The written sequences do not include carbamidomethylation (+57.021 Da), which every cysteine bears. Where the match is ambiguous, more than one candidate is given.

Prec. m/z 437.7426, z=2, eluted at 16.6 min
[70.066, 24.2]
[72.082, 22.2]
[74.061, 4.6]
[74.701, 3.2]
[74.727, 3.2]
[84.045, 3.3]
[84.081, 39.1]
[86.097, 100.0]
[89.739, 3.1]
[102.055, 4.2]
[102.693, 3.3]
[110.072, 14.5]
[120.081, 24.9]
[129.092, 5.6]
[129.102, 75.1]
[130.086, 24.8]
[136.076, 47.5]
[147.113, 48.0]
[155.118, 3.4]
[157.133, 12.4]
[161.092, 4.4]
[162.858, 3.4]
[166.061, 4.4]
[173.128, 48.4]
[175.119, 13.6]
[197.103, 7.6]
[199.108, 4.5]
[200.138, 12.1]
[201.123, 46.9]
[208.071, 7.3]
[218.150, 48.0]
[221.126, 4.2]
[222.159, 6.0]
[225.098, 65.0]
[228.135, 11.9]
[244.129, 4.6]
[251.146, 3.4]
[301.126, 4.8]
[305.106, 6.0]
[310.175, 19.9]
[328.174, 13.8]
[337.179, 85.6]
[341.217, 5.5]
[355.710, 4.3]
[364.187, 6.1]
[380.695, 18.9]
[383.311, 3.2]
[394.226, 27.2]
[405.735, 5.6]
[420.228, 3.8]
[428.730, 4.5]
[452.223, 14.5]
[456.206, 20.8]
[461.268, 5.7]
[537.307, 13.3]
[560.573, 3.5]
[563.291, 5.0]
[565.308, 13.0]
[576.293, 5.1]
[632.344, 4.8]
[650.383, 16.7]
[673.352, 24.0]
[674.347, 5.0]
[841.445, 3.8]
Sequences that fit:
  SHLNIYK, probability 99%
Modifications: none | Calculated monoisotopic mass: 873.4709 Da | Share of listed intensity explained: 48% | Cleavages seen: 6 of 6 | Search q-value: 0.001 | Residues the ladder does not order: none
Assignments:
[70.066, 24.2] unassigned
[72.082, 22.2] unassigned
[74.061, 4.6] unassigned
[74.701, 3.2] unassigned
[74.727, 3.2] unassigned
[84.045, 3.3] unassigned
[84.081, 39.1] imm(K-NH3)
[86.097, 100.0] imm(L/I)
[89.739, 3.1] unassigned
[102.055, 4.2] unassigned
[102.693, 3.3] unassigned
[110.072, 14.5] imm(H)
[120.081, 24.9] unassigned
[129.092, 5.6] unassigned
[129.102, 75.1] y(1)-H2O
[130.086, 24.8] y(1)-NH3
[136.076, 47.5] imm(Y)
[147.113, 48.0] y(1)
[155.118, 3.4] unassigned
[157.133, 12.4] unassigned
[161.092, 4.4] unassigned
[162.858, 3.4] unassigned
[166.061, 4.4] unassigned
[173.128, 48.4] unassigned
[175.119, 13.6] unassigned
[197.103, 7.6] a(2)
[199.108, 4.5] unassigned
[200.138, 12.1] unassigned
[201.123, 46.9] unassigned
[208.071, 7.3] unassigned
[218.150, 48.0] unassigned
[221.126, 4.2] unassigned
[222.159, 6.0] unassigned
[225.098, 65.0] b(2)
[228.135, 11.9] unassigned
[244.129, 4.6] unassigned
[251.146, 3.4] unassigned
[301.126, 4.8] unassigned
[305.106, 6.0] unassigned
[310.175, 19.9] y(2)
[328.174, 13.8] unassigned
[337.179, 85.6] unassigned
[341.217, 5.5] internal LNI
[355.710, 4.3] unassigned
[364.187, 6.1] unassigned
[380.695, 18.9] unassigned
[383.311, 3.2] unassigned
[394.226, 27.2] y(6)²⁺
[405.735, 5.6] unassigned
[420.228, 3.8] unassigned
[428.730, 4.5] parent-H2O²⁺
[452.223, 14.5] b(4)
[456.206, 20.8] unassigned
[461.268, 5.7] unassigned
[537.307, 13.3] y(4)
[560.573, 3.5] unassigned
[563.291, 5.0] unassigned
[565.308, 13.0] b(5)
[576.293, 5.1] unassigned
[632.344, 4.8] unassigned
[650.383, 16.7] y(5)
[673.352, 24.0] unassigned
[674.347, 5.0] unassigned
[841.445, 3.8] unassigned

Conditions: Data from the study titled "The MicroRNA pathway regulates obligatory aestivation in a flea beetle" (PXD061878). Material from Psylliodes chrysocephalus was analysed. Recorded for this sample: material: whole body, adult females (pool of 4). Cleaved with trypsin. For these measurements the instrument was Q Exactive and fragmentation was done by HCD.